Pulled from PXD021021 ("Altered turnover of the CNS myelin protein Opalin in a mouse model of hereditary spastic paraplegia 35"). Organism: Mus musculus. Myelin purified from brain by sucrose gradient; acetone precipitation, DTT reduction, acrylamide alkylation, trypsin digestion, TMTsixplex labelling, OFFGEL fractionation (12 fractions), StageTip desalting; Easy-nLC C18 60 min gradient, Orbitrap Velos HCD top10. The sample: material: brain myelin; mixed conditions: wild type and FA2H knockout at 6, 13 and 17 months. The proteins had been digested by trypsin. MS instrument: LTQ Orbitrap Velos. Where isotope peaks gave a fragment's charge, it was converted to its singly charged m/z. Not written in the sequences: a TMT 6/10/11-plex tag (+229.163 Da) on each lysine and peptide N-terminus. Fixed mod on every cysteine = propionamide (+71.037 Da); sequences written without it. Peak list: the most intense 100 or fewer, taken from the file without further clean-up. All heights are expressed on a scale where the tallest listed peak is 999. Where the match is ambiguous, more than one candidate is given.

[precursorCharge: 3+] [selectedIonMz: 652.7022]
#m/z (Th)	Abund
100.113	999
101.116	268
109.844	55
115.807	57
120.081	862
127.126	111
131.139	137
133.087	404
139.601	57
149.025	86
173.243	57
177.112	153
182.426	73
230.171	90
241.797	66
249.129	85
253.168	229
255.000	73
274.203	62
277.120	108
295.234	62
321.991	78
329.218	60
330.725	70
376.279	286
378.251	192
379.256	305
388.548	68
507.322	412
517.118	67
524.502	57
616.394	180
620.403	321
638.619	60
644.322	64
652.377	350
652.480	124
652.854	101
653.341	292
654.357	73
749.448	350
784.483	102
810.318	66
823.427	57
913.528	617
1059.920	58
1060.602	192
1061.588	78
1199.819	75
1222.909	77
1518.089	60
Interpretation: VLSSPAEFFELMK
Est. probability: 0.99
Chemical formula: C86[13C]8H148N16[15N]2O24S
Precursor mass error: +0.2 ppm
Cleavages seen: 8 of 12
Protein: CDP-diacylglycerol--glycerol-3-phosphate 3-phosphatidyltransferase, mitochondrial (Pgs1, Q8BHF7)
Neutral mass: 1955.085 Da
Fragment matches: 120.081 immonium F, 913.528 b7, 507.322 y2, 749.448 y4, 620.403 y3, 376.279 y1, 1060.602 b8, 616.394 b4, 131.139 tag reporter, 127.126 tag reporter, 277.120 internal EF, 784.483 b6, 230.171 intact tag